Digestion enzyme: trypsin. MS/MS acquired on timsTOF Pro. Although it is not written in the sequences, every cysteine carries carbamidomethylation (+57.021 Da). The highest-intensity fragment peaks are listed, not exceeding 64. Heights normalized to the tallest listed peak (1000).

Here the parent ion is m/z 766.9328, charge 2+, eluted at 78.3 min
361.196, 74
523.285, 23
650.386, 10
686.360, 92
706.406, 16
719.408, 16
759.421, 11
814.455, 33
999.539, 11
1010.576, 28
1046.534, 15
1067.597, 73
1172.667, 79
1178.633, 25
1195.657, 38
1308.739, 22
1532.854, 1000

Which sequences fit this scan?
(-17.03)-QLLQGPVKPLDWR [near certain, 99%]

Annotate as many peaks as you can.
y2+ (361.196), b5+ (523.285), internal PVKPLD (650.386), y5+ (686.360), b7+ (719.408), y6+ (814.455), y8+ (1010.576), y9+ (1067.597), b11+ (1172.667), y10-NH3+ (1178.633), y10+ (1195.657), y11+ (1308.739), precursor+ (1532.854)

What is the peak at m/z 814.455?
m/z 814.455: y6+, the last 6 residues (KPLDWR), charge 1+.

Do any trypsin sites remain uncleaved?
None.

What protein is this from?
Zona pellucida sperm-binding protein 3 (A0A8C1WTU1, Cyprinus carpio), residues 81 to 93; the same sequence is also encoded elsewhere (other genes: 4).

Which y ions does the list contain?
y2, y5, y6, y8, y9, y10 and y11.